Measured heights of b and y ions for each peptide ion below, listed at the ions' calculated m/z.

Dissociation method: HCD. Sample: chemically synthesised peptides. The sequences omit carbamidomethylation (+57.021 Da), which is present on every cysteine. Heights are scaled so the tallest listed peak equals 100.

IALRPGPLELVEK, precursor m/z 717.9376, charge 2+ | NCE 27
147.113	54	y1
185.128	8	b2
276.155	80	y2
298.213	3	b3
375.224	35	y3
409.766	3	b8++
454.314	37	b4
474.287	65	b9++
488.308	31	y4
491.284	3	y9++
530.829	68	b10++
569.335	3	y10++
580.364	22	b11++
608.388	5	b6
617.350	9	y5
625.877	9	y11++
644.885	17	b12++
661.396	8	y12++
818.525	13	b8
827.487	4	y7
947.567	79	b9
981.562	34	y9
1060.651	67	b10
1137.663	11	y10
1159.720	100	b11
1250.747	3	y11
1288.762	65	b12

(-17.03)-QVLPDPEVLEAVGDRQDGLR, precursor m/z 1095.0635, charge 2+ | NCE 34
175.119	9	y1
345.224	33	y3
460.251	1	y4
536.271	1	b5
543.786	6	y10++
588.310	3	y5
714.384	6	y13++
744.411	5	y6
827.431	100	y15++
933.471	3	y17++
1086.565	2	y10
1844.902	2	b17

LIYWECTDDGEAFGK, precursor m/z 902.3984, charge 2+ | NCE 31
204.134	24	y2
227.175	100	b2
351.203	27	y3
390.239	27	b3
422.240	51	y4
608.304	40	y6
838.358	22	y8
939.405	39	y9
1099.436	82	y10
1228.479	92	y11
1414.558	46	y12
1577.621	30	y13

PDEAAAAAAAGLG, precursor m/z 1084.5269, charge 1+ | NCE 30
213.087	23	b2
317.182	3	y4
342.130	70	b3
413.167	94	b4
484.204	75	b5
555.241	99	b6
626.278	95	b7
697.315	100	b8
768.352	55	b9
839.389	17	b10
896.411	22	b11
1009.495	8	b12

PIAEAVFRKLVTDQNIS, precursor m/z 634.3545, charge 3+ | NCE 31
106.050	14	y1
211.144	59	b2
219.134	20	y2
282.181	24	b3
333.177	3	y3
411.224	20	b4
442.753	4	b8++
461.235	3	y4
482.261	20	b5
506.801	4	b9++
563.343	13	b10++
581.329	13	b6
612.877	12	b11++
663.401	12	b12++
710.401	2	y12++
720.914	28	b13++
728.398	17	b7
784.943	31	b14++
810.441	2	y14++
841.965	100	b15++
845.960	20	y15++
884.499	7	b8
902.502	7	y16++
1012.594	3	b9
1125.678	3	b10
1224.746	3	b11

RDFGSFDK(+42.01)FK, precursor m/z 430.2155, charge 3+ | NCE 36
147.113	44	y1
272.135	100	b2
294.181	73	y2
419.204	55	b3
464.287	52	y3
476.225	94	b4
563.257	63	b5
579.314	87	y4
726.382	16	y5
813.414	2	y6
825.353	7	b7